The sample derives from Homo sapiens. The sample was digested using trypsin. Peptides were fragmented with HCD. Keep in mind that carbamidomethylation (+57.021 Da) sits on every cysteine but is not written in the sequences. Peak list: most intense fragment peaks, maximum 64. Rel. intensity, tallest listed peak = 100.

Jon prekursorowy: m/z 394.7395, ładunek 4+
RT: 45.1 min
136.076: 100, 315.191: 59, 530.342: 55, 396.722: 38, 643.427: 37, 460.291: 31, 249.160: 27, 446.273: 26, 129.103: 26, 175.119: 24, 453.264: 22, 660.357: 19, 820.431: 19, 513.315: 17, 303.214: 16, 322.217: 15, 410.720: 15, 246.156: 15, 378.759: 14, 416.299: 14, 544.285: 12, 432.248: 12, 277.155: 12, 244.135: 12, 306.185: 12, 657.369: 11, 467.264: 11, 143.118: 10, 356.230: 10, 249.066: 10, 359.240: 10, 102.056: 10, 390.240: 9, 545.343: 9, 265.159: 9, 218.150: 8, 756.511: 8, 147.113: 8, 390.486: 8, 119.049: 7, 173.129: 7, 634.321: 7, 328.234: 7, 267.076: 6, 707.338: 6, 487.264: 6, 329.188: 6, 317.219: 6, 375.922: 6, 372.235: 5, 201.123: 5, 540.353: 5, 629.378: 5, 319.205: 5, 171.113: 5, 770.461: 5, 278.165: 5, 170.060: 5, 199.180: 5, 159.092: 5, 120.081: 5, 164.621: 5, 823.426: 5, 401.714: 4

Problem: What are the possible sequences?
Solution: RKSDGIYIINLKR
P(correct): 0.99

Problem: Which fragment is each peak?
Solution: y1 at 175.119 | y2 at 303.214 | y3 at 416.299 | y4 at 530.342 | y5 at 643.427 | y5++ at 322.217 | y6 at 756.511 | y6++ at 378.759 | y7++ at 460.291 | y9++ at 545.343 | b3 at 372.235 | b4 at 487.264 | b4++ at 244.135 | b5 at 544.285 | b6 at 657.369 | b6++ at 329.188 | b7 at 820.431 | b7++ at 410.720 | b8++ at 467.264 | y4-NH3 at 513.315 | b7-H2O++ at 401.714 | a6 at 629.378 | precursor-H2O++++ at 390.240 | precursor-NH3++++ at 390.486 | int(GI-CO) at 143.118 | int(GI) at 171.113 | int(IY-CO) at 249.160 | int(IY) at 277.155 | int(NLK) at 356.230 | Y immonium at 136.076

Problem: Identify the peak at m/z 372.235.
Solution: That peak, m/z 372.235, is b3: the first 3 residues (RKS), charge 1+.